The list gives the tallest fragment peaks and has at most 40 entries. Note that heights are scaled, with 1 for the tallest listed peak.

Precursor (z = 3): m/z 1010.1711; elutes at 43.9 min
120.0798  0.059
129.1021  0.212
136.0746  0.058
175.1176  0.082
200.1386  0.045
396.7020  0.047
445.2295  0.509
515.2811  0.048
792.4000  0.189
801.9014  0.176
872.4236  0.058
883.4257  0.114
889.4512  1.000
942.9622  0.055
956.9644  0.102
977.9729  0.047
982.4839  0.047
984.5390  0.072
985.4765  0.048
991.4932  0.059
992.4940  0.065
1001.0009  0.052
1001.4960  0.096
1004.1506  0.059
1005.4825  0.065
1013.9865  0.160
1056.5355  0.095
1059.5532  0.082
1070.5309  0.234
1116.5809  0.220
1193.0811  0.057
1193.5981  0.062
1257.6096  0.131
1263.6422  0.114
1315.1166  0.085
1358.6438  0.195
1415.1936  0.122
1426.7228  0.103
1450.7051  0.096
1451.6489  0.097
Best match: KAISDEALRPFQMDYFGGLPPGQYATR
Posterior probability: 0.99
Alternative assignments: none
Formula: C137H206N36O40S
Precursor mass error: +0.1 ppm
Explained intensity: 83%
Bonds covered: 15 of 26
Precursor neutral mass: 3027.491 Da
Stretches of unproven order: A7-R9, P10-D14, P21-T26
Fragment matches:
y1: 175.1176
y7: 792.4000
y7 2+: 396.7020
y8: 889.4512
y8 2+: 445.2295
y10: 1059.5532
y11: 1116.5809
y12: 1263.6422
y13: 1426.7228
y21 2+: 1193.0811
y22 2+: 1257.6096
y23 2+: 1315.1166
y24 2+: 1358.6438
y25 2+: 1415.1936
y26 2+: 1450.7051
b2: 200.1386
b5: 515.2811
b9: 984.5390
b14 2+: 801.9014
b15 2+: 883.4257
b16 2+: 956.9644
b17 2+: 985.4765
b18 2+: 1013.9865
b19 2+: 1070.5309
y8-NH3: 872.4236
b18-NH3 2+: 1005.4825
precursor-H2O 3+: 1004.1506
immonium F: 120.0798
immonium Y: 136.0746

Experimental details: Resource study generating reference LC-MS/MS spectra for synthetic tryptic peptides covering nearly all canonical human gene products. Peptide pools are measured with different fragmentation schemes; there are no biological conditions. Recorded for this sample: run type: standard. These are HCD spectra. Material: synthetic peptides.